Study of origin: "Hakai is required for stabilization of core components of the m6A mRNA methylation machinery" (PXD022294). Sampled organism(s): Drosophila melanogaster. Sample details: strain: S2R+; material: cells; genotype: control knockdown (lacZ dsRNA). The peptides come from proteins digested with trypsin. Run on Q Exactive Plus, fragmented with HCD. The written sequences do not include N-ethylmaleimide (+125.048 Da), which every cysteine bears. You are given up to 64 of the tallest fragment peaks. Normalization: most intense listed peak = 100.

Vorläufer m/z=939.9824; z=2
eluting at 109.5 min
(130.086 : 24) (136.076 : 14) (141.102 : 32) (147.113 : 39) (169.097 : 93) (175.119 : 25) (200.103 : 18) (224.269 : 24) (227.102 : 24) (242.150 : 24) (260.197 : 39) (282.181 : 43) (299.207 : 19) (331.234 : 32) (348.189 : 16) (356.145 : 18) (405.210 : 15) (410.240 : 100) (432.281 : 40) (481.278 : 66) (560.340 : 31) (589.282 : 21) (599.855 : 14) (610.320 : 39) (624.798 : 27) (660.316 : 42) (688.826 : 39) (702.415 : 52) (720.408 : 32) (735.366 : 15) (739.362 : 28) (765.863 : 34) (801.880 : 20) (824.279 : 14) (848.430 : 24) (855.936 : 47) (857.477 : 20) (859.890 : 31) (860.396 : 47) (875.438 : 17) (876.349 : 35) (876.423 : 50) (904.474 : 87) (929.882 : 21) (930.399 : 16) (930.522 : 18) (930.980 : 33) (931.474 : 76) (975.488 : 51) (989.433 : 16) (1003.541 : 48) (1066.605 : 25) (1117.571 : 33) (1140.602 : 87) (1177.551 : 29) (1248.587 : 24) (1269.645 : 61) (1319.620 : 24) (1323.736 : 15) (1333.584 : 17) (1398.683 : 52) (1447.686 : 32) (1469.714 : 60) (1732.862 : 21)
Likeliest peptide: [Delta:H(2)C(2)]-AALQAEEHVSDAAGATALK (leaning)
Observed mass: 1877.950 Da
Peaks accounted for: y1 at 147.113 | y2 at 260.197 | y3 at 331.234 | y4 at 432.281 | y6 at 560.340 | y8 at 702.415 | y10 at 904.474 | y11 at 1003.541 | y12 at 1140.602 | y13 at 1269.645 | y14 at 1398.683 | y15 at 1469.714 | y15^2 at 735.366 | y17^2 at 855.936 | b2 at 169.097 | b3 at 282.181 | b4 at 410.240 | b5 at 481.278 | b6 at 610.320 | b7 at 739.362 | b8 at 876.423 | b9 at 975.488 | b11 at 1177.551 | b11^2 at 589.282 | b12 at 1248.587 | b12^2 at 624.798 | b13 at 1319.620 | b13^2 at 660.316 | b14^2 at 688.826 | b15 at 1447.686 | b18 at 1732.862 | y1-NH3 at 130.086 | b16-H2O^2 at 765.863 | b17-NH3^2 at 801.880 | a2 at 141.102 | a8 at 848.430 | parent-H2O^2 at 930.980 | parent-NH3^2 at 931.474 | int(QA) at 200.103 | int(LQ) at 242.150